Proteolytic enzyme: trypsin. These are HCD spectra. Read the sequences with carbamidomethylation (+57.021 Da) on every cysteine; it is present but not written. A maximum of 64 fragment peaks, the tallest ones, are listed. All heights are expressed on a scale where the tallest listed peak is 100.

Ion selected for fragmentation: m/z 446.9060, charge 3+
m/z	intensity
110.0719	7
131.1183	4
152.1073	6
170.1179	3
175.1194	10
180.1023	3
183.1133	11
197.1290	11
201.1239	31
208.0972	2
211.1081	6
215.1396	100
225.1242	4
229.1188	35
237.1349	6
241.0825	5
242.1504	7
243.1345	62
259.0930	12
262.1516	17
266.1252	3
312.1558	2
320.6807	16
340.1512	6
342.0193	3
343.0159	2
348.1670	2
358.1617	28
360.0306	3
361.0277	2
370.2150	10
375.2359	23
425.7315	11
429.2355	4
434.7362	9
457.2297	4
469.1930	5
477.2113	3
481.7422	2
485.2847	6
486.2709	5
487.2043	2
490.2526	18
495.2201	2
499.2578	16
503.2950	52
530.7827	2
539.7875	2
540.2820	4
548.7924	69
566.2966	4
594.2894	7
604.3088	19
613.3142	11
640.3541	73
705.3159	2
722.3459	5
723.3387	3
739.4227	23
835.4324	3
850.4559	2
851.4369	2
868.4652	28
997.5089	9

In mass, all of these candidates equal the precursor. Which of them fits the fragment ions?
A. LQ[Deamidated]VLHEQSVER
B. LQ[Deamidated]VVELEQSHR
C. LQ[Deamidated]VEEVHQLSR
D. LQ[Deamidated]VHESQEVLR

Selected: C, LQ[Deamidated]VEEVHQLSR.

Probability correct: 0.99
Annotation:
m/z 110.0719: immonium H
m/z 175.1194: y1
m/z 183.1133: internal LS-H2O
m/z 201.1239: internal LS
m/z 215.1396: a2
m/z 225.1242: b2-H2O
m/z 229.1188: internal Q[Deamidated]V
m/z 237.1349: internal VH
m/z 241.0825: internal EE-H2O
m/z 242.1504: internal QL
m/z 243.1345: b2
m/z 259.0930: internal EE
m/z 262.1516: y2
m/z 266.1252: internal HQ
m/z 320.6807: y5 2+
m/z 340.1512: internal Q[Deamidated]VE-H2O
m/z 358.1617: internal Q[Deamidated]VE
m/z 370.2150: y6 2+
m/z 375.2359: y3
m/z 425.7315: y7-H2O 2+
m/z 434.7362: y7 2+
m/z 457.2297: internal VEEV
m/z 485.2847: y4-H2O
m/z 486.2709: y4-NH3
m/z 487.2043: internal Q[Deamidated]VEE
m/z 490.2526: y8-H2O 2+
m/z 495.2201: internal EEVH
m/z 499.2578: y8 2+
m/z 503.2950: y4
m/z 539.7875: y9-H2O 2+
m/z 540.2820: y9-NH3 2+
m/z 548.7924: y9 2+
m/z 604.3088: y10-H2O 2+
m/z 613.3142: y10 2+
m/z 640.3541: y5
m/z 739.4227: y6
m/z 850.4559: y7-H2O
m/z 851.4369: y7-NH3
m/z 868.4652: y7
m/z 997.5089: y8